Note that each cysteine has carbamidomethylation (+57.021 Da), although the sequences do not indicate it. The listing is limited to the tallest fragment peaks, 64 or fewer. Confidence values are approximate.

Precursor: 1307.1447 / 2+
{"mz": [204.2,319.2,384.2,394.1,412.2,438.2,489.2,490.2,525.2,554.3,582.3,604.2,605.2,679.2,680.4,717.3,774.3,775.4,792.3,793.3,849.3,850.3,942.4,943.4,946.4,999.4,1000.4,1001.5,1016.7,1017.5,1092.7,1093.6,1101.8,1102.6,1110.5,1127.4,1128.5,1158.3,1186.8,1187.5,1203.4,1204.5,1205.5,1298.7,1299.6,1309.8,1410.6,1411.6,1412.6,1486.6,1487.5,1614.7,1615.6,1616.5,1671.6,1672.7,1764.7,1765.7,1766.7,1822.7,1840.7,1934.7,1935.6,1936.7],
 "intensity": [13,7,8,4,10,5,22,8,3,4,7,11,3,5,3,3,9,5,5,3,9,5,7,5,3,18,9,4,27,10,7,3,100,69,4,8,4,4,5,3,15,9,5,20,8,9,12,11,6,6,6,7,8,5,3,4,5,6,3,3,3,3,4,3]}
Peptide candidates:
1) GPSGLP(ox)GPP(ox)GPP(ox)GSP(ox)GIQGPAGLDGLDGK, moderate, 70%
2) another sequence or form, very low, 30%
Neutral mass: 2612.275 Da
Peak identities: 1101.8 [y24++]; 1016.7 [y22++]; 489.2 [y5]; 999.4 [y11]; 1203.4 [b14]; 204.2 [y2]; 1410.6 [y15]; 1411.6 [y15 isotope]; 604.2 [y6]; 412.2 [b5]; 774.3 [y8 or b9-H2O]; 849.3 [b10]; 1204.5 [b14 isotope]; 1000.4 [y11 isotope]; 384.2 [a5]; 490.2 [y5 isotope]; 1127.4 [y12]; 942.4 [y10]; 582.3 [b7]; 1614.7 [b18]; 319.2 [y3]; 1765.7 [y19 isotope]; 1487.5 [b17 isotope]; 1486.6 [b17]; 792.3 [b9]; 850.3 [b10 isotope]; 1764.7 [y19]; 1186.8 [y26++]; 679.2 [b8]; 943.4 [y10 isotope]; 1110.5 [y12-NH3]; 1672.7 [b19 isotope]; 394.1 [b5-H2O]; 1128.5 [y12 isotope]; 554.3 [a7]; 717.3 [y7]; 605.2 [y6 isotope]; 1671.6 [b19]; 793.3 [b9 isotope]; 525.2 [b6]; 946.4 [b11]; 1822.7 [b21-NH3]; 680.4 [b8 isotope]

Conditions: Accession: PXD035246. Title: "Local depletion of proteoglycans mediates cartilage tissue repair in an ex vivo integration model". Sampled organism(s): Sus scrofa domesticus. Porcine articular cartilage explants were injured (cut) or left uninjured and cultured to study how damaged cartilage surfaces integrate. Newly synthesized proteins were labelled by pulsed SILAC (heavy arginine and lysine for 7 days after a light pre-culture) and the integration tissue was analysed by proteomics. Experimental condition: material: articular cartilage explant; medium: SILAC DMEM with 10% dialyzed FBS, heavy arginine and lysine. For digestion, trypsin was used. Fragmentation was carried out by HCD, with Orbitrap Fusion Lumos as the instrument. Fragment tolerance: 0.5 m/z.